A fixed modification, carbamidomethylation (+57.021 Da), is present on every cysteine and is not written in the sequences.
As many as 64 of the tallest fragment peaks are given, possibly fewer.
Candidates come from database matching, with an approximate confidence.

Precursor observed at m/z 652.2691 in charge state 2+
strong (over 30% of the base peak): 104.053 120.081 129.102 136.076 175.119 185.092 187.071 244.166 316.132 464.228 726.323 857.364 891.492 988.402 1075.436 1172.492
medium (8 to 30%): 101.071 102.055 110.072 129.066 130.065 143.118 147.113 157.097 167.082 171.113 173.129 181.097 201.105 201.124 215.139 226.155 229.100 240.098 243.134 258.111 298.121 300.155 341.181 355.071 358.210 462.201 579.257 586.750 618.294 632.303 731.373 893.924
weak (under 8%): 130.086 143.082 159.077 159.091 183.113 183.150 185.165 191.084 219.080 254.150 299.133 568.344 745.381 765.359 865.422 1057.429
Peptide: MPSMMFDSMAR
How sure: secure
Alternatives: none
Mods: none; Chemical formula: C53H86N14O16S4; Monoisotopic mass: 1302.5229 Da; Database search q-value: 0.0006; Species: Dreissena polymorpha; Measured neutral mass: 1302.524 Da; Peptide ends: one end was not made by the enzyme
Peak annotations:
- 104.053: immonium M
- 120.081: immonium F
- 157.097: PS-CO internal
- 167.082: PS-H2O internal
- 175.119: y1+
- 185.092: PS internal
- 191.084: SM-CO internal
- 201.105: a2+
- 219.080: SM internal
- 229.100: b2+
- 298.121: b3-H2O+
- 316.132: b3+
- 464.228: y4+
- 579.257: y5+
- 586.750: y10++
- 726.323: y6+
- 857.364: y7+
- 988.402: y8+
- 1057.429: y9-H2O+
- 1075.436: y9+
- 1172.492: y10+

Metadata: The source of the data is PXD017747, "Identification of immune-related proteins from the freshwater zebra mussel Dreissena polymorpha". The biological material was derived from Dreissena polymorpha. The protease used was trypsin. MS instrument: Q Exactive HF.